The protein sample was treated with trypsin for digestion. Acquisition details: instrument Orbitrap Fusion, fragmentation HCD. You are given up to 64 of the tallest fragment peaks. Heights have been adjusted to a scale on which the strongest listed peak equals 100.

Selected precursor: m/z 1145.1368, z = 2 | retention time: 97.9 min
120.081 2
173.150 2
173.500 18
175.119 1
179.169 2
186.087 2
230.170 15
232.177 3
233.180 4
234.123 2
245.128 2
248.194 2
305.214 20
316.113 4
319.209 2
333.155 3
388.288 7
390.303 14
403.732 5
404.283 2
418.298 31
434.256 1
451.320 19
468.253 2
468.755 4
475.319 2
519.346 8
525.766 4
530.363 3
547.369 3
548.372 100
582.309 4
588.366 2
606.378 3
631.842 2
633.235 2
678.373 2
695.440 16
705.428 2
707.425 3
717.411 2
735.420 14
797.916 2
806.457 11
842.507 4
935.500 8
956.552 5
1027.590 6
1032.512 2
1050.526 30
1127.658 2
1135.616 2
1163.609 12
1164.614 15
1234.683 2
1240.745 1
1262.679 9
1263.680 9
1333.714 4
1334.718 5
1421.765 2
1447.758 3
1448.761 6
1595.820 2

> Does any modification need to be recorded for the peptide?
Yes, namely a TMTpro tag on the N-terminus and a TMTpro tag on K15.

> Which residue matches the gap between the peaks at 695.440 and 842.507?
That is a gap of 147.067, so it matches phenylalanine (F) (residue mass 147.068).

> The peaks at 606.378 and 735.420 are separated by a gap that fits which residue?
That is a gap of 129.042, so it matches glutamate (E) (residue mass 129.043).

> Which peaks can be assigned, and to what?
y1 +K(tmtpro): 451.32
y2 +P: 548.37
y3 +F: 695.44
y4 +F: 842.51
y5 +N: 956.55
y6 +A: 1027.59
b1 +(tmtpro)-I: 418.30
b2 +T: 519.35
b3 +S: 606.38
b4 +E: 735.42
b5 +A: 806.46
b6 +E: 935.50
b7 +D: 1050.53
b8 +L: 1163.61
b9 +V: 1262.68
b10 +A: 1333.71
b11 +N: 1447.76
y2-H2O: 530.36
b3-H2O: 588.37
b4-H2O: 717.41
b7-H2O: 1032.51
a1: 390.30
a4: 707.43
a8: 1135.62
a9: 1234.68
internal AN: 186.09
internal FP: 245.13
internal AED: 316.11
internal ANF: 333.16
F immonium: 120.08
tag ion: 305.21
b8 isotope: 1164.61
b9 isotope: 1263.68
b10 isotope: 1334.72

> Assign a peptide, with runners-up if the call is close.
(tmtpro)-ITSEAEDLVANFFPK(tmtpro) [0.99]

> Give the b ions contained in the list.
b1, b2, b3, b4, b5, b6, b7, b8, b9, b10 and b11.

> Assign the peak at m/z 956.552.
Peak at m/z 956.552, assigned y5: the last 5 residues (NFFPK), charge 1+.